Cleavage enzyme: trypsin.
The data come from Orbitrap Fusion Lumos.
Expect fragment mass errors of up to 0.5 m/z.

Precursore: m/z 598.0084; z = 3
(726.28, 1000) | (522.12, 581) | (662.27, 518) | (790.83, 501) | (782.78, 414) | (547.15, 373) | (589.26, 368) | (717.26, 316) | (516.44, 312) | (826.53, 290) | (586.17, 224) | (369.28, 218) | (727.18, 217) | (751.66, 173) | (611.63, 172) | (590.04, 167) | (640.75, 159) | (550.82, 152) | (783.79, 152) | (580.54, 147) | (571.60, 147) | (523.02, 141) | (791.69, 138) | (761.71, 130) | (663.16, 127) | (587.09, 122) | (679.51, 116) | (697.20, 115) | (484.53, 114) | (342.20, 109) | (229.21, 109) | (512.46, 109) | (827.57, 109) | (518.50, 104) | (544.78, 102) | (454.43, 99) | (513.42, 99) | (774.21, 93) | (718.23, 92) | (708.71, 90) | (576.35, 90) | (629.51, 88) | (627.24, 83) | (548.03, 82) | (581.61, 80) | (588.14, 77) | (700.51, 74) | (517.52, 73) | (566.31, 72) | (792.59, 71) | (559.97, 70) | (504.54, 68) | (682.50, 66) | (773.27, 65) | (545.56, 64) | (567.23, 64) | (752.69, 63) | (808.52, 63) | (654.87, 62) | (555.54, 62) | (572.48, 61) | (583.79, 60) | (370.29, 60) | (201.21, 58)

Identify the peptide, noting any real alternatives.
DLIQTEGQRPVAVLPR
How sure: near certain

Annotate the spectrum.
555.54 (y_5); 751.66 (y_7); 454.43 (y_8++); 518.50 (y_9++); 547.15 (y_10++); 611.63 (y_11++); 662.27 (y_12++); 726.28 (y_13++); 782.78 (y_14++); 522.12 (y_14+++); 229.21 (b_2); 342.20 (b_3); 700.51 (b_6); 654.87 (b_12++); 512.46 (b_9-H2O++); 201.21 (a_2); 484.53 (y_13+++ or y_4); 752.69 (y_7 isotope)

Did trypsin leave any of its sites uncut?
No, none.

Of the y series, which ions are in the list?
y5, y7, y8, y9, y10, y11, y12, y13 and y14.